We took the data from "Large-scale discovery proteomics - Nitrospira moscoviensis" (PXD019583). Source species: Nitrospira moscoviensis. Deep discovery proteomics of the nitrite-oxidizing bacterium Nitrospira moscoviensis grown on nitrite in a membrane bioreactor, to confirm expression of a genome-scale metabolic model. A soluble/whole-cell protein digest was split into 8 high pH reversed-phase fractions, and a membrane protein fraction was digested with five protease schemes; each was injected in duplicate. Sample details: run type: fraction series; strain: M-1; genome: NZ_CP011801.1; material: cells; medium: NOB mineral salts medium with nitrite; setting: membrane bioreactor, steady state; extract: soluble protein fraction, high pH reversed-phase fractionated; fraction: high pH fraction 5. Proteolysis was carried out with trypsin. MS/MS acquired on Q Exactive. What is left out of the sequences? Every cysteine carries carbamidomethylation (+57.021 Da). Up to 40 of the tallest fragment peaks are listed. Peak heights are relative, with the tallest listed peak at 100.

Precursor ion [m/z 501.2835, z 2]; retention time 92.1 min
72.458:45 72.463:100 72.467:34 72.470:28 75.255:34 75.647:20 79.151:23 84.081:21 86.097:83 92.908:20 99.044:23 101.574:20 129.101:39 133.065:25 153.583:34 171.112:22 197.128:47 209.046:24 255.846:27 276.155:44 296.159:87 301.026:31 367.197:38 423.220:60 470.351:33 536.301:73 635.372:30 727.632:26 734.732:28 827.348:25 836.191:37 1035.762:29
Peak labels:
mz,ion
84.081,imm K-NH3
86.097,imm L/I
129.101,y1-H2O
197.128,a2
276.155,y2
296.159,b3
367.197,b4
423.220,y3
536.301,y4
635.372,y5
Leading candidate: (pyro)-QLAAVLFEK (confidence 99%)
Mods: cyclisation to pyroglutamate on the N-terminus; Molecular formula: C48H76N10O13; Calculated monoisotopic mass: 1000.5593 Da; Mass error: -6.9 ppm; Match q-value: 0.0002; Protein match: DNA polymerase I (polA, A0A0K2GIU7); Order not shown by the fragments: Q1-A3, E8-K9